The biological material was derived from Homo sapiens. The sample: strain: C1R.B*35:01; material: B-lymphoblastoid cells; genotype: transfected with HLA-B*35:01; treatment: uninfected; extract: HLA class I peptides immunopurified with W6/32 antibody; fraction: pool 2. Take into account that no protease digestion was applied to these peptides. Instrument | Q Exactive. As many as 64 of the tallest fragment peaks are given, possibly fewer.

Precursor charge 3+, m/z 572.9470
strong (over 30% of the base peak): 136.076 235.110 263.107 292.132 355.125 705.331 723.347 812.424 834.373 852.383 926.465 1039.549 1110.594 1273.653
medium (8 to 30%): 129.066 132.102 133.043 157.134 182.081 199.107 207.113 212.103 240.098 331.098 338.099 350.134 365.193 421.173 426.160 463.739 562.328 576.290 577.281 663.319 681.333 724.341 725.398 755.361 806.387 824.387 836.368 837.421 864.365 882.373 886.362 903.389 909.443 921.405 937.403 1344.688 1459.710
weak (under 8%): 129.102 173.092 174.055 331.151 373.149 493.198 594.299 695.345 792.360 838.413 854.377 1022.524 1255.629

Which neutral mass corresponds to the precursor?
The value is 1715.819 Da, the product of (m/z − 1.00728) and 3.

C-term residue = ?
A, alanine.

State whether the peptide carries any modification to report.
None to report.

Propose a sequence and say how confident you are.
EQDAYAINSYTRSKA
Confidence: 99%

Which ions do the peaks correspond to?
562.328 y5; 725.398 y6; 812.424 y7; 926.465 y8; 463.739 y8^2; 1039.549 y9; 1110.594 y10; 1273.653 y11; 1344.688 y12; 1459.710 y13; 909.443 y8-NH3; 1022.524 y9-NH3; 1255.629 y11-H2O; 240.098 b2-H2O; 355.125 b3-H2O; 426.160 b4-H2O; 350.134 int(DAY); 421.173 int(DAYA); 136.076 Y immonium

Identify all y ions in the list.
y5, y6, y7, y8, y9, y10, y11, y12 and y13.